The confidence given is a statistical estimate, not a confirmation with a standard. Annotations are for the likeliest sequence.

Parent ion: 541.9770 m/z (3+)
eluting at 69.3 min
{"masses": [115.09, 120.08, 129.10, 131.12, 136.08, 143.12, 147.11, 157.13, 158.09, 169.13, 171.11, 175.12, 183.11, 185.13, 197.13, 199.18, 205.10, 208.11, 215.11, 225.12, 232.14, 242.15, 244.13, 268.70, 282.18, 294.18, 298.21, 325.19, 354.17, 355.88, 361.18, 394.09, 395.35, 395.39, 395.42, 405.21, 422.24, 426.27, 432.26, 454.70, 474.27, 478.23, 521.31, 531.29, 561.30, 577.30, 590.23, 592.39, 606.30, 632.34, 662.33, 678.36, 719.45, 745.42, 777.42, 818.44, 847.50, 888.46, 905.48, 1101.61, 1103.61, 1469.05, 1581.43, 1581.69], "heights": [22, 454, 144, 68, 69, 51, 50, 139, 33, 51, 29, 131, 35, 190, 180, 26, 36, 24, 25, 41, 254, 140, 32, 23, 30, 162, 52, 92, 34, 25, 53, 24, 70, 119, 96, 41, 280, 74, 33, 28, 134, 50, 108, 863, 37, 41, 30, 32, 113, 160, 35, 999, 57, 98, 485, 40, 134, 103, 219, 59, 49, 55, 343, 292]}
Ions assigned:
120.08,F immonium
143.12,int(GL-CO)
157.13,a2
158.09,y1-NH3
169.13,int(PV-CO)
171.11,int(GL)
175.12,y1
185.13,b2
197.13,int(PV)
205.10,int(FG)
215.11,y2-NH3
232.14,y2
242.15,int(IQ)
294.18,int(PPV)
298.21,b3
325.19,int(PVQ)
361.18,y3
422.24,int(QPPV)
426.27,b4
474.27,y4
521.31,int(PPVQV)
531.29,y5
678.36,y6
719.45,b7
777.42,y7
847.50,b8
888.46,y8-NH3
905.48,y8
1101.61,y10
Sequence: ALIQPPVQVFGLEGR [confident]
Monoisotopic mass: 1622.9144 Da
Bonds covered: 12 of 14
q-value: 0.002
Source protein: Oligomycin sensitivity conferral protein (G4LWT1)
Taxon: Schistosoma mansoni
Observed mass: 1622.909 Da
Peptide ends: one end was not made by the enzyme

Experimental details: The sample derives from Schistosoma mansoni. Sample details: material: esophageal fragment of adult worm; time: adult, 45 days after mouse infection. Enzymatic digestion was performed using trypsin. Source instrument: Q Exactive HF.